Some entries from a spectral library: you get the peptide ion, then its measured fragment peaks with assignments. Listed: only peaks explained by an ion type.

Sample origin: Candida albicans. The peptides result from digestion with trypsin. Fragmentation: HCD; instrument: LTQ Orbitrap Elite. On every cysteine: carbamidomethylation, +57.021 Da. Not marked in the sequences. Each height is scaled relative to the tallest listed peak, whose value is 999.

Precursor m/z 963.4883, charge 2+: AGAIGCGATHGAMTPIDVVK
101.072 150 a2
129.103 823 y1-18
130.087 375 y1-17
147.114 999 y1
200.104 536 b3
246.183 754 y2
285.193 425 a4
313.189 157 b4
326.173 904 int PID
345.253 346 y3
425.241 319 int PIDV
427.221 201 int TPID
460.277 244 y4
670.419 571 y6
791.369 237 b17^2
807.397 275 y16^2
896.407 185 b10
954.498 210 precursor-18^2
954.984 181 precursor-17^2
1024.465 265 b12
1030.571 402 y10
1155.516 277 b13
1167.628 283 y11
1238.551 268 b14-18
1256.555 412 b14
1268.678 196 y12
1581.740 305 b17
1613.770 162 y16
1680.778 153 b18
Conf.: 99%